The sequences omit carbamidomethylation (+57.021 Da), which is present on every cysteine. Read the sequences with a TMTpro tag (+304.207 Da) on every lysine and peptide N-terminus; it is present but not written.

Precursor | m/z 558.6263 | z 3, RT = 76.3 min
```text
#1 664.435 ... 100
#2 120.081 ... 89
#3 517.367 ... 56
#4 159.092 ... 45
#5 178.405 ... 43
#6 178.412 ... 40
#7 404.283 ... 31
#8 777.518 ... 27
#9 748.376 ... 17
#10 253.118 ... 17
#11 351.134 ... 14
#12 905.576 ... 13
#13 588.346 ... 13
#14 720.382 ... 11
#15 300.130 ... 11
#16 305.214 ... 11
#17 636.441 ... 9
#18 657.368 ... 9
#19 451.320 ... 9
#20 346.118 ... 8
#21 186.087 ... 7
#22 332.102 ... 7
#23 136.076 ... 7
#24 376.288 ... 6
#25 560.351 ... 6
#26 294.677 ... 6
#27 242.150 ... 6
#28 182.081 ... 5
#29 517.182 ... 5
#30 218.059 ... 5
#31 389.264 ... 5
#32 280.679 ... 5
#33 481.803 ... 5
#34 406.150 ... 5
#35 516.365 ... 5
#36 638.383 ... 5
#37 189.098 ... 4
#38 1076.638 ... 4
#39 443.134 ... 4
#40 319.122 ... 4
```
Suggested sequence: VIFLQGGGCGQFS 0.99
Modifications: only the fixed ones
Elemental formula: C69[13C]7H117N17[15N]2O21S
Calculated mass: 1672.8568 Da
Error: +0.2 ppm
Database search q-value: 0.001
Protein: Phosphoserine aminotransferase (PSAT1, Q9Y617)
Residues: 72-84
Species: Homo sapiens
Observed mass: 1672.857 Da
Cleavage: one end was not made by the enzyme
Identified fragments: 120.081 Imm-F, 186.087 int(QG), 218.059 int(GC), 242.150 int(LQ), 253.118 y2, 300.130 int(QGGG), 305.214 cleaved tag, 332.102 int(GGGC), 346.118 int(CGQ), 376.288 a1, 404.283 b1, 517.367 b2, 636.441 a3, 664.435 b3, 777.518 b4, 905.576 b5, 1076.638 b8

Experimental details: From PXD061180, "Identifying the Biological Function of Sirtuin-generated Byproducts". Origin (species): Homo sapiens. Sample details: strain: HCT116; material: cell lysate; extract: soluble fraction after 48-58 °C heat gradient; multiplexed treatments: water control, O-acetyl-ADP-ribose, ADP-ribose, nicotinamide, NAD, AMP (1 mM each). The protease here was trypsin. Note that the data were acquired on Orbitrap Fusion Lumos with HCD fragmentation.